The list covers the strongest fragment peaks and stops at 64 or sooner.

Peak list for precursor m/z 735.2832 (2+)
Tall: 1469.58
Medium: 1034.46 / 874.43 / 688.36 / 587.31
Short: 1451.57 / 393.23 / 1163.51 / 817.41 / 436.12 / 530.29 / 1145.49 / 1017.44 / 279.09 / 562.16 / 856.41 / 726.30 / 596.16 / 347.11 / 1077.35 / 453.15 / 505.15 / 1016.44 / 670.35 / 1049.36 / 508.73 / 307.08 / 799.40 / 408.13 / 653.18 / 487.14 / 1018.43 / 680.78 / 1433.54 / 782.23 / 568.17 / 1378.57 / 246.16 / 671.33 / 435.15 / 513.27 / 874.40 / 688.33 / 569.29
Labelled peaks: y2 at 246.16, y3 at 393.23, y4 at 530.29, y5 at 587.31, y6 at 688.36, y7 at 817.41, y8 at 874.43, y9 at 1034.46, y10 at 1163.51, b2 at 307.08, b3 at 436.12, b4 at 596.16, b5 at 653.18, b6 at 782.23, b9 at 1077.35, y4-NH3 at 513.27, y6-H2O at 670.35, y6-NH3 at 671.33, y7-H2O at 799.40, y8-H2O at 856.41, y9-H2O at 1016.44, y9-NH3 at 1017.44, y9-H2O++ at 508.73, y10-H2O at 1145.49, a2 at 279.09, a3 at 408.13, a9 at 1049.36, p-H2O++ at 726.30, p at 1469.58, internal EC(+57.02)G at 347.11, internal YEC(+57.02) at 453.15
Peptide call: C(+39.99)YEC(+57.02)GETGHFAR, probability 0.75

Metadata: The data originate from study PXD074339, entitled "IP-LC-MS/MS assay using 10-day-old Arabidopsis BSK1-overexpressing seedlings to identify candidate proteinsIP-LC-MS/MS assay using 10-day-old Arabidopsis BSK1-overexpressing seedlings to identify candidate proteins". The sample material stems from Arabidopsis thaliana. The peptides come from proteins digested with trypsin. For these measurements the instrument was timsTOF Pro and fragmentation was done by CID.